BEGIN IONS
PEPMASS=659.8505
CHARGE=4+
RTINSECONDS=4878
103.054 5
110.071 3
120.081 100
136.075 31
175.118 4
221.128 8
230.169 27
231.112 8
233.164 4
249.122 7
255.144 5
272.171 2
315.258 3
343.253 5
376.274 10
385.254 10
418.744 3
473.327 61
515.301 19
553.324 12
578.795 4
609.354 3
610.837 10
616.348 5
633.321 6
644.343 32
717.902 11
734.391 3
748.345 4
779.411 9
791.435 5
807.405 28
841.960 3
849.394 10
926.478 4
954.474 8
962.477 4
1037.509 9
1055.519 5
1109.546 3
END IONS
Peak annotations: y1 +K[TMT6plex] (376.274), y2 +P (473.327), y5 2+ +C[Carbamidomethyl]K[TMT6plex]D (553.324), y6 2+ +D (610.837), y8 2+ +IT (717.902), y9 2+ +F (791.435), y10 2+ +T (841.960), b1 +[TMT6plex]-I (343.253), b3 +GD (515.301), b4 +E (644.343), b5 +Y (807.405), b6 +F (954.474), b7 +T (1055.519), b7-H2O (1037.509), a1 (315.258), a4 (616.348), a5 (779.411), a6 (926.478), internal FT-CO (221.128), internal FT-H2O (231.112), internal FT (249.122), internal DC[Carbamidomethyl]K[TMT6plex] (633.321), internal DC[Carbamidomethyl]K[TMT6plex]D (748.345), Imm-F (120.081), Imm-Y (136.075), intact tag (230.169)
Sequence: [TMT6plex]-IGDEYFTFITDC[Carbamidomethyl]K[TMT6plex]DPK[TMT6plex] (99%)
Bond coverage: 11 of 15
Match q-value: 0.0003
From protein: T-complex protein 1 subunit gamma (Cct3, P80318)
Position in protein: 355-370
Taxon: Mus musculus
Neutral mass: 2635.373 Da
Stretches of unproven order: G2-D3, I9-T10, C12-D14

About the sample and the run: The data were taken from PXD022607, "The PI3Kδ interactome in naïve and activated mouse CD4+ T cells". The biological material was derived from Mus musculus. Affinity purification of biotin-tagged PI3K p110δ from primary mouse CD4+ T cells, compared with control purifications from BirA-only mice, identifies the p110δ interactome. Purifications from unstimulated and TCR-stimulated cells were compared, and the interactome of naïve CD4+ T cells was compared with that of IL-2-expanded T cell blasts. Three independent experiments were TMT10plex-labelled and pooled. Enzymatic digestion was performed using trypsin. Spectra were acquired by HCD fragmentation; the instrument was Q Exactive Plus.